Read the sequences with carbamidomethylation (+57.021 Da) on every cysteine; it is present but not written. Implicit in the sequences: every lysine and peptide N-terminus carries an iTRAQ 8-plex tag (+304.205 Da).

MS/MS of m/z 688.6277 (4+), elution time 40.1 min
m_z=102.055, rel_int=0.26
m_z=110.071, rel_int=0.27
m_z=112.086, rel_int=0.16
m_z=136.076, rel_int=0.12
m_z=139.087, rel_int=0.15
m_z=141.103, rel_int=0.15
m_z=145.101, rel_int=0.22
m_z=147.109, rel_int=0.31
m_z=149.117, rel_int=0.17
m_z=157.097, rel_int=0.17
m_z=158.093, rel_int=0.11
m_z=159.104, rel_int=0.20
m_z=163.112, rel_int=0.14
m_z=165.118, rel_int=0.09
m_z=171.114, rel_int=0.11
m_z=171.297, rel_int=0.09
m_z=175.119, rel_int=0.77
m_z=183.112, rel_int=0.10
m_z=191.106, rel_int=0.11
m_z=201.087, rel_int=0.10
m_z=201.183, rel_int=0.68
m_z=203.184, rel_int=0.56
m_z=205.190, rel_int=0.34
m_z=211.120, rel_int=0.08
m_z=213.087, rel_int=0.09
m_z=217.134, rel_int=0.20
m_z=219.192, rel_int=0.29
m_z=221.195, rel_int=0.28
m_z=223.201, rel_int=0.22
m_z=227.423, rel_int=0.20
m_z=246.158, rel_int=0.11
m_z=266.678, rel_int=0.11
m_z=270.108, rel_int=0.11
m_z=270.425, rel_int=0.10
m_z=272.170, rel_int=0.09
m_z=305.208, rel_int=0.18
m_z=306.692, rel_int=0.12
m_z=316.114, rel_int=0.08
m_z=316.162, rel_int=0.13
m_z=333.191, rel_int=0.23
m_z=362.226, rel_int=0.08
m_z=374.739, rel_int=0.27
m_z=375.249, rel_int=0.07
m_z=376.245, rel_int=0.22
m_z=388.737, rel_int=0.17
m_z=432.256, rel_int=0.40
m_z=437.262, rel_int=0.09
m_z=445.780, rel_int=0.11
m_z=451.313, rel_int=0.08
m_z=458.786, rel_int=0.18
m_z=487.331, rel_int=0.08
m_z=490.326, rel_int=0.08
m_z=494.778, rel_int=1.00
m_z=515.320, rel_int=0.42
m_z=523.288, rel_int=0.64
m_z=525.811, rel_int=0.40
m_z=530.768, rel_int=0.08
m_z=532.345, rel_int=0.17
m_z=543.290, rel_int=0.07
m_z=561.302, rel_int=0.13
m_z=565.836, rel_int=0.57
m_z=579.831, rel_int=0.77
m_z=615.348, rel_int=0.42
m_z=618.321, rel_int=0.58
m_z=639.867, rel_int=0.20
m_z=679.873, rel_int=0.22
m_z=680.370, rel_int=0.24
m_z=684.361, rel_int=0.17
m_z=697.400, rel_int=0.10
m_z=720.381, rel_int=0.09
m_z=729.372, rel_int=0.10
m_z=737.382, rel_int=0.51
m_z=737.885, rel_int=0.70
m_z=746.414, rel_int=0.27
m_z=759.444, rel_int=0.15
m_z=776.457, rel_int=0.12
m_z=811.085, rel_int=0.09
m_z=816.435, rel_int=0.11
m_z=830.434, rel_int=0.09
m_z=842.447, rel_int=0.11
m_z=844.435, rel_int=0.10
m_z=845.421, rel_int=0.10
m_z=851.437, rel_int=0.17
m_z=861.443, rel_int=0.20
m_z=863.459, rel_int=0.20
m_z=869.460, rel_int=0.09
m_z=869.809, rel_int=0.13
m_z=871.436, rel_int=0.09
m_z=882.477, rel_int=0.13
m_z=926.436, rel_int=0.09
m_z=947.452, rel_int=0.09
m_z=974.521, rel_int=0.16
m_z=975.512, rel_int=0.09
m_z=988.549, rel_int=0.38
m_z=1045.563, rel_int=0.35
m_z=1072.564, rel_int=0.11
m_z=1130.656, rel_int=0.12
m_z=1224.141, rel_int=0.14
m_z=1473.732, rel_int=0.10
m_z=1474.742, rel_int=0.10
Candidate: ARPFPDGLAEDIDKGEVSAR - 0.99
Monoisotopic mass: 2750.4813 Da | Precursor mass error: +0.2 ppm | Explained intensity: 54% | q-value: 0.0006 | Observed mass: 2750.482 Da | Order taken from the database: P3-F4, I12-D13
Identified fragments: 494.778: b6(2+) | 175.119: y1 | 579.831: b8(2+) | 737.885: b11(2+) iso1 | 523.288: b7(2+) | 618.321: y6 | 737.382: b11(2+) | 615.348: b9(2+) | 515.320: b2-NH3 | 525.811: y7(2+) | 432.256: y4 | 988.549: b6 | 1045.563: b7 | 102.055: E immonium | 680.370: b10(2+) iso1 | 333.191: y3 | 679.873: b10(2+) | 376.245: b1 | 639.867: y9(2+) | 684.361: p-NH3(4+) | 388.737: b4(2+) | 851.437: b13(2+) | 532.345: b2 | 112.086: R-NH3 immonium | 759.444: b4-NH3 | 882.477: y14(2+) | 561.302: y5 | 316.162: y3-NH3 | 306.692: b3-NH3(2+) | 776.457: b4 | 158.093: y1-NH3 | 171.114: internal GL | 246.158: y2 | 266.678: b2(2+) | 842.447: b13-H2O(2+) | 270.108: internal PDG | 201.087: internal AE | 437.262: b5(2+) | 213.087: internal PD | 316.114: internal AED | 490.326: internal KG | 543.290: y5-H2O

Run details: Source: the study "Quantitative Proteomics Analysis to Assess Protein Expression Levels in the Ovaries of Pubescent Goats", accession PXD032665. Organism(s): Capra hircus. The sample: strain: Anhui white goat; material: ovary; itraq mix: prepubertal and pubertal ovaries. Proteins were subjected to digestion with trypsin. Tandem mass spectra were obtained on Q Exactive HF.